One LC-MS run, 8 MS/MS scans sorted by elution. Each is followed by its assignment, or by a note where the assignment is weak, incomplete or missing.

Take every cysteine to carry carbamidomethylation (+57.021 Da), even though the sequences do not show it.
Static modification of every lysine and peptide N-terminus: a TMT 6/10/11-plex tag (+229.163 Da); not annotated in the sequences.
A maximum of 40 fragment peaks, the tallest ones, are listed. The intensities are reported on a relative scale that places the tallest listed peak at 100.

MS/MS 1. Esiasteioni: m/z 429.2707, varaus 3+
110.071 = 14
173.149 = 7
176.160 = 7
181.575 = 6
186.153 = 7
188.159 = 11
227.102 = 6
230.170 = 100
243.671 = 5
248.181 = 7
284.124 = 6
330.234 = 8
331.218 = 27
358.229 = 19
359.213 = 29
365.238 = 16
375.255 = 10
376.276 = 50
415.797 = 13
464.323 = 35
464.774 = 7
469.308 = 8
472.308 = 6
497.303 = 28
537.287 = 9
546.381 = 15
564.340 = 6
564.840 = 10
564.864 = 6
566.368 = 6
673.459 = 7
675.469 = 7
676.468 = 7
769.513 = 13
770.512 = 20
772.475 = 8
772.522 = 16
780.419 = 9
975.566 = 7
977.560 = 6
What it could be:
#1 QRPEGIK | 75%
#2 another sequence or form | 25%
Fragment assignments: [(376.276, "y(1)"), (546.381, "y(3)"), (772.475, "y(5)"), (358.229, "b(1)"), (497.303, "b(2)-NH3"), (780.419, "b(5)-NH3"), (330.234, "a(1)"), (284.124, "int PEG"), (230.170, "tag ion")]

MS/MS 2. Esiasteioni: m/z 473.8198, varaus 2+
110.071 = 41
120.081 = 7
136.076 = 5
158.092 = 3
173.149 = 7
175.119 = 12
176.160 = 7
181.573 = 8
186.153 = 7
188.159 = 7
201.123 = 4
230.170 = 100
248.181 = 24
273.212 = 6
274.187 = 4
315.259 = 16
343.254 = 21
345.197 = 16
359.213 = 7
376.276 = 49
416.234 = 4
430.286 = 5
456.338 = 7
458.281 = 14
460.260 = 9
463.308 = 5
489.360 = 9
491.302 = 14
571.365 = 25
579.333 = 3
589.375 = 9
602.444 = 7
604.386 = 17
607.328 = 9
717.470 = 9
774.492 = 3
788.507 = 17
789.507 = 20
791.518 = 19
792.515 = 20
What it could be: none found

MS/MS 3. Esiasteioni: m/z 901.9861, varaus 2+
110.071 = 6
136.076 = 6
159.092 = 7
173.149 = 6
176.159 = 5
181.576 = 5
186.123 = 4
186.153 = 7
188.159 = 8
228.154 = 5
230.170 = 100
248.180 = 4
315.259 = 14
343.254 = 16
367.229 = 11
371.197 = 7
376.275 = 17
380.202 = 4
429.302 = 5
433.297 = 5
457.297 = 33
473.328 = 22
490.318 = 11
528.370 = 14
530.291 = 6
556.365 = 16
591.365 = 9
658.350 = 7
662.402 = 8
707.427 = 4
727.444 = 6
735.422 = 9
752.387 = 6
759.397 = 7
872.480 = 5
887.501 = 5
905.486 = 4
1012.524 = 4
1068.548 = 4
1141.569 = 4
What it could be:
#1 LSAYAYDIEDGK | 55%
#2 another sequence or form | 45%
Fragment assignments: [(376.275, "y(1)"), (433.297, "y(2)"), (1068.548, "y(7)"), (343.254, "b(1)"), (735.422, "b(5)"), (315.259, "a(1)"), (473.328, "a(3)"), (707.427, "a(5)"), (136.076, "imm Y"), (230.170, "tag ion")]
Likely also present: HYQTIQEAGDWCVPSTEPK [z=3] - b(2) 530.291, b(3) 658.350, b(4) 759.397, b(5) 872.480, y(6) 887.501

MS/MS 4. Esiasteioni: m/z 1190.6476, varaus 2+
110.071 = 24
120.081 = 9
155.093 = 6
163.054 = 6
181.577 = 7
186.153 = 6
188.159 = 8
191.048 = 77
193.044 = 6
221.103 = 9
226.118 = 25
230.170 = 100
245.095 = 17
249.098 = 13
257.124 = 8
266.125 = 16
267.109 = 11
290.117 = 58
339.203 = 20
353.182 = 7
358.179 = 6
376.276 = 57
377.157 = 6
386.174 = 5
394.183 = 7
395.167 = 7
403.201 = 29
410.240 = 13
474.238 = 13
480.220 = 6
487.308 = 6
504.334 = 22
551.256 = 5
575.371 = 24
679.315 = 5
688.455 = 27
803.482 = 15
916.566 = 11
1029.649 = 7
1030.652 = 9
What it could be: no peptide assigned

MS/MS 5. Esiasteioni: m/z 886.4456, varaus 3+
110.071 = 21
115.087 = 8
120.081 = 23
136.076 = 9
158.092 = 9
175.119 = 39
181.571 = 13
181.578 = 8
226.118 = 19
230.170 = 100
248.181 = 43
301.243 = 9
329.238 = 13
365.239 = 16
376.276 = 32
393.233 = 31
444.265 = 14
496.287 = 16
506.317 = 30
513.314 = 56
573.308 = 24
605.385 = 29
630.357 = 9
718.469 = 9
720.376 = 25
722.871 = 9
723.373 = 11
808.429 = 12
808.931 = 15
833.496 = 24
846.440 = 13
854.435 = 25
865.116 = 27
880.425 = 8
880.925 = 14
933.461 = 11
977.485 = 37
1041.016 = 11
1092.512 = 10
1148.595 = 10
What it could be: unassigned

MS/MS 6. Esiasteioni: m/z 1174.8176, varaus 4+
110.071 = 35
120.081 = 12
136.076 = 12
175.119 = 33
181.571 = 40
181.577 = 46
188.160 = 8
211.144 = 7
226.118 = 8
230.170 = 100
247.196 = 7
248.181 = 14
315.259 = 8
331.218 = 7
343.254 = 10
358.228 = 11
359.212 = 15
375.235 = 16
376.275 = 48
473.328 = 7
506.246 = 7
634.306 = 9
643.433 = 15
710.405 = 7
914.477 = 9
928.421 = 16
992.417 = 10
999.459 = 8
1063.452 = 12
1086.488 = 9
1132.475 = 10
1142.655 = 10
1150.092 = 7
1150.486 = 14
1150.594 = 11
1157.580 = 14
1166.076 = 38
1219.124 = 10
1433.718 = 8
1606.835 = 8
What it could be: unidentified
Several fragments fit a peptide of similar m/z: EM(ox)QENDASMQNVVFDYLHATAFQGTPLAQAVEGPSENVRR [z=4] - y(1) 175.119, y(2) 331.218, b(2) 506.246, b(3) 634.306, y(8) 914.477, b(6) 992.417, b(7) 1063.452, b(8) 1150.486

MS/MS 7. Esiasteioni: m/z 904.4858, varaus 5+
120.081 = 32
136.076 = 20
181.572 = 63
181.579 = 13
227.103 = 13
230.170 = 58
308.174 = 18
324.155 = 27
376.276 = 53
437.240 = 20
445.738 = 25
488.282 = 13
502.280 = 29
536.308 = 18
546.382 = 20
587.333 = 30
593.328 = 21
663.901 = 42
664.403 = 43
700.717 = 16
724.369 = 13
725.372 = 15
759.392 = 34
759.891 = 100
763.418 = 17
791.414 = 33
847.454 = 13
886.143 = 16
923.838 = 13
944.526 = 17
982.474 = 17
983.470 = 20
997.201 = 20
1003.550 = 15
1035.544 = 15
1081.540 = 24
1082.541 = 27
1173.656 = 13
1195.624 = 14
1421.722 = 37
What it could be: no peptide assigned

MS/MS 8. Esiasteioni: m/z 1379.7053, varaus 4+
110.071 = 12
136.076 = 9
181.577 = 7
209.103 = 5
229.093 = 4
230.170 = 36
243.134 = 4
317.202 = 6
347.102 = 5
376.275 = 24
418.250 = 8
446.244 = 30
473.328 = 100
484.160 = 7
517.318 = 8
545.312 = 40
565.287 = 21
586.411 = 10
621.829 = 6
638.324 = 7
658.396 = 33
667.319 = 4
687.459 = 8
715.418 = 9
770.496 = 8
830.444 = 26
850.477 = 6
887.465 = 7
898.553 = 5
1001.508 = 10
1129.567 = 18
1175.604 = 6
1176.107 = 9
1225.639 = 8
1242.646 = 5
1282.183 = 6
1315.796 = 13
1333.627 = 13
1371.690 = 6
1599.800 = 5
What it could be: none found

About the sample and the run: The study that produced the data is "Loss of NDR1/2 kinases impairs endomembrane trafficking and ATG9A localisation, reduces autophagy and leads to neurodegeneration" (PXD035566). Sample organism: Mus musculus. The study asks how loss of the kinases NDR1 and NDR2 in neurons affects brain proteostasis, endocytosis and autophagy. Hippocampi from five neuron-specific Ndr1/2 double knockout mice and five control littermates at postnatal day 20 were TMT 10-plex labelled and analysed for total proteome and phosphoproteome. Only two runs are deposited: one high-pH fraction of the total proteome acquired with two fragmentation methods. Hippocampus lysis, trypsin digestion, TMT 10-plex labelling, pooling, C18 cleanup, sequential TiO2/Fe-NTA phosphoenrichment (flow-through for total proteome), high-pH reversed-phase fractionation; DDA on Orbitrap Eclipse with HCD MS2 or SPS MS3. The sample: strain: C57BL/6J background; material: hippocampus; time: postnatal day 20; extract: total proteome (phospho-enrichment flow-through), high-pH reversed-phase fraction; tmt mix: 5 control and 5 Ndr1/2 double knockout hippocampi; fraction: high-pH fraction 4. Enzymatic digestion was performed using trypsin. Fragmentation was carried out by HCD, with Orbitrap Eclipse as the instrument.